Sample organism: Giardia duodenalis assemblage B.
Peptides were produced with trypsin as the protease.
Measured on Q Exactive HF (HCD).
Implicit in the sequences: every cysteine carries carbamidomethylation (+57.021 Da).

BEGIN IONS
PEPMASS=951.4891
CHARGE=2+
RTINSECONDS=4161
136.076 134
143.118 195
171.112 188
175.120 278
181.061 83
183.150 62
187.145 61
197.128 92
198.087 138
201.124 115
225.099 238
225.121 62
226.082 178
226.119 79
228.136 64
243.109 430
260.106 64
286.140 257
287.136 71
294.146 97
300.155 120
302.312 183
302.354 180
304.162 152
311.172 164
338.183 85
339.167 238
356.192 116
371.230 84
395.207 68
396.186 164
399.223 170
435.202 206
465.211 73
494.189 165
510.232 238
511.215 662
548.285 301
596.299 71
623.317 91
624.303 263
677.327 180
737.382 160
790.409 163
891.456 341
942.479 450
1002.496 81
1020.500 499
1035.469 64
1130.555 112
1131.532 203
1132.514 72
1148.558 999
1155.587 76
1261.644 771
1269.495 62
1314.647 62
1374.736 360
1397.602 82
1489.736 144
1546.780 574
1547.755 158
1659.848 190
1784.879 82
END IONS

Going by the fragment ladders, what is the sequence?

The precursor sits at m/z 951.4891 with charge 2+, so the neutral mass is 1900.964 Da.

y ladder (C-terminus first), start = water + proton (19.018):
y1 175.120: +156.102 = R
y2 304.162: +129.042 = E
y3 435.202: +131.040 = M
y4 548.285: +113.083 = L/I
y5 677.327: +129.042 = E
y6 790.409: +113.082 = L/I
y7 891.456: +101.047 = T
y8 1020.500: +129.044 = E
y9 1148.558: +128.058 = Q
y10 1261.644: +113.086 = L/I
y11 1374.736: +113.092 = L/I
y13 1546.780: +172.044 = maybe D + G; order not shown
y14 1659.848: +113.068 = L/I
From: last y ion; to: whole peptide (MH+); difference: 242.12 = maybe E + L/I, or K + N; order not shown

b ladder, read from the N-terminal end, beginning with a proton (1.007):
b2 243.109: +242.102 = maybe N + Q; order not shown
b3 356.192: +113.083 = L/I

Together the steps give <242.102>L<172.044>LLQETLELMER, with each open stretch written as its mass. Mass does not tell L from I, so L stands for either.

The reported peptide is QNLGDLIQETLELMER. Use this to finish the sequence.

242.102: QN, 242.102 by calculation
172.044: GD, 172.048 by calculation
The whole peptide comes to 1900.956 Da, against 1900.964 measured.

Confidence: 0.99
Explained peaks: 143.118 -> internal LG-CO, 171.112 -> internal LG, 175.120 -> y1, 225.099 -> b2-H2O, 226.082 -> b2-NH3, 228.136 -> internal NL, 243.109 -> b2, 286.140 -> internal LGD, 287.136 -> y2-NH3, 304.162 -> y2, 338.183 -> b3-H2O, 339.167 -> b3-NH3, 356.192 -> b3, 395.207 -> b4-H2O, 396.186 -> b4-NH3, 399.223 -> internal LGDL, 435.202 -> y3, 510.232 -> b5-H2O, 511.215 -> b5-NH3, 548.285 -> y4, 623.317 -> b6-H2O, 624.303 -> b6-NH3, 677.327 -> y5, 737.382 -> b7-NH3, 790.409 -> y6, 891.456 -> y7, 942.479 -> precursor-H2O++, 1002.496 -> y8-H2O, 1020.500 -> y8, 1130.555 -> y9-H2O, 1131.532 -> y9-NH3, 1148.558 -> y9, 1261.644 -> y10, 1374.736 -> y11, 1489.736 -> y12, 1546.780 -> y13, 1659.848 -> y14